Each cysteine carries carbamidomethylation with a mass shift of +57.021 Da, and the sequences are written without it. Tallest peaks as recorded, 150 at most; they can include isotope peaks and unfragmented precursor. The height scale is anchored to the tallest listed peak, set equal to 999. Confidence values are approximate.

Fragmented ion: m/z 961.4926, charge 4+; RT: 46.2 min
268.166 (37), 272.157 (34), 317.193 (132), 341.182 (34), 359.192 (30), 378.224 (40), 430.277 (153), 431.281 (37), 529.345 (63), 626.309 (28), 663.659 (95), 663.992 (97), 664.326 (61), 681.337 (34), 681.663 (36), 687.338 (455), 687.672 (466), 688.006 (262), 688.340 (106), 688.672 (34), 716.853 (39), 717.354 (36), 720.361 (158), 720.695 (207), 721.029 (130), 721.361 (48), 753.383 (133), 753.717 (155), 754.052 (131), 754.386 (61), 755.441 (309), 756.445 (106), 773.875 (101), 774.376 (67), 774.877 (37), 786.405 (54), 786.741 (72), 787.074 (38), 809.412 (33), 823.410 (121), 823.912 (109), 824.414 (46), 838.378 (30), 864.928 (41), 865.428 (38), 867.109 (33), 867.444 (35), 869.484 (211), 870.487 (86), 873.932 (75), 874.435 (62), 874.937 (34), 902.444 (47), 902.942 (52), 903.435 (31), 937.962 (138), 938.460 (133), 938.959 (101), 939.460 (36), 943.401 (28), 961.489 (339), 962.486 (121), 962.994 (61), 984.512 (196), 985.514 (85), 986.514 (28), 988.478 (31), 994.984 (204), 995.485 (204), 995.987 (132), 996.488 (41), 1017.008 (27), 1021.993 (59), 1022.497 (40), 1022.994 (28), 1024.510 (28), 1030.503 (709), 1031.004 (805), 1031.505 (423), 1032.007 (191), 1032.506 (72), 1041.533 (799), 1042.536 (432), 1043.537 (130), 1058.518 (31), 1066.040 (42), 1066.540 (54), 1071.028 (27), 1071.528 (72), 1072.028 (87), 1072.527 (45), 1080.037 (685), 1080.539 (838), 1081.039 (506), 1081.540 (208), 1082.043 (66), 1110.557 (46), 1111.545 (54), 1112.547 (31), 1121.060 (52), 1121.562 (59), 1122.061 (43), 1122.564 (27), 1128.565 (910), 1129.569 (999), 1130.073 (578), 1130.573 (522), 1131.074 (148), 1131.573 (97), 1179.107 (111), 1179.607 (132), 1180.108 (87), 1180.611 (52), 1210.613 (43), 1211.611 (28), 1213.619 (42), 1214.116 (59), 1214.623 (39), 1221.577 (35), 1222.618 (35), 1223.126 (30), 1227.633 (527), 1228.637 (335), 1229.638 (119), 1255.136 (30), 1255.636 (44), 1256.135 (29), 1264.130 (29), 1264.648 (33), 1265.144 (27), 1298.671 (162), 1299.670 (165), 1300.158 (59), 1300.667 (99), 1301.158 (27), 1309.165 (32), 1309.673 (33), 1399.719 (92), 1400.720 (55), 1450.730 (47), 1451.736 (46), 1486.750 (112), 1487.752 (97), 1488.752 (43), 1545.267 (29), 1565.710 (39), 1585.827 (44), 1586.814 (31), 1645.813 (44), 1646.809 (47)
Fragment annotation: y3 317.19, y4 430.28, y5 529.35, y7 755.44, y7^2 378.22, y8 869.48, y9 984.51, y10 1041.53, y11 1128.57, y12 1227.63, y13 1298.67, y14 1399.72, y15 1486.75, y16 1585.83, b3 272.16, b14^2 681.34, b15^2 716.85, b16^2 773.88, b17 1645.81, b17^2 823.41, b18^2 873.93, b19^2 902.44, b20^2 937.96, b21^2 994.98, b21^3 663.66, b22^2 1030.50, b22^3 687.34, b23^2 1080.04, b23^3 720.36, b24^2 1129.57, b24^3 753.38, b25^2 1179.11, b25^3 786.41, b26^2 1222.62, y10-NH3 1024.51, y11-H2O 1110.56, y11-NH3 1111.55, y12-NH3 1210.61, b18-H2O^2 864.93, b22-NH3^2 1021.99, b23-H2O^2 1071.03, b23-NH3^2 1071.53, b24-NH3^2 1121.06, b26-H2O^2 1213.62, b27-H2O^2 1264.13, b28-H2O^2 1299.67, precursor^4 961.49, VSTA internal 359.19, y4+i 431.28, b21^3+i 663.99, b21^3+2i 664.33, b22^3+i 687.67, b22^3+2i 688.01, b22^3+3i 688.34, b15^2+i 717.35, b23^3+i 720.70, b23^3+2i 721.03, b23^3+3i 721.36, b24^3+i 753.72, b24^3+2i 754.05, b24^3+3i 754.39, y7+i 756.45, b16^2+i 774.38, b16^2+2i 774.88, b25^3+i 786.74, b25^3+2i 787.07, b17^2+i 823.91, b17^2+2i 824.41, b18-H2O^2+i 865.43, y8+i 870.49, b18^2+i 874.44, b18^2+2i 874.94, b19^2+i 902.94, b20^2+i 938.46, b20^2+2i 938.96, b20^2+3i 939.46, y9+i 985.51, y9+2i 986.51, b21^2+i 995.49, b21^2+2i 995.99, b21^2+3i 996.49, b22-NH3^2+i 1022.50, b22-NH3^2+2i 1022.99, b22^2+i 1031.00, b22^2+2i 1031.51, b22^2+3i 1032.01, y10+i 1042.54, y10+2i 1043.54, b23-NH3^2+i 1072.03, b23-NH3^2+2i 1072.53, b23^2+i 1080.54, b23^2+2i 1081.04, b23^2+3i 1081.54, y11-NH3+i 1112.55, b24-NH3^2+i 1121.56, b24-NH3^2+2i 1122.06, b24-NH3^2+3i 1122.56, b24^2+i 1130.07, b24^2+2i 1130.57, b24^2+3i 1131.07, b25^2+i 1179.61, b25^2+2i 1180.11, b25^2+3i 1180.61, y12-NH3+i 1211.61, b26-H2O^2+i 1214.12, b26-H2O^2+2i 1214.62, b26^2+i 1223.13, y12+i 1228.64, y12+2i 1229.64, y14+i 1400.72, y15+i 1487.75, y15+2i 1488.75, b17+i 1646.81
Likeliest peptide: LASLGATVMHGHDAANVTGANAVVVSTAVSGDNPEVLAAR
Probability correct: 99%
Molecular formula: C162H268N50O56S | Calculated mass: 3841.9381 Da | Intensity explained: 92% | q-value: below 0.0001 | Protein's organism: Cupriavidus necator | Residues whose order the peaks leave open: L1-S3, L4-A14, P34-E35, A38-R40

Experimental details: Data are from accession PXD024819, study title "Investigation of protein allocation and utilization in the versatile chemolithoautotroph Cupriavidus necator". The origin of the sample is Cupriavidus necator H16. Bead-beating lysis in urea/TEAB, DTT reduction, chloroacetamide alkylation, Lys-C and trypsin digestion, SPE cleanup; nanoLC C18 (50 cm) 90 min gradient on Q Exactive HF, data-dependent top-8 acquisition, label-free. The proteins had been digested by trypsin. The spectra come from Q Exactive HF, and fragmentation was by HCD.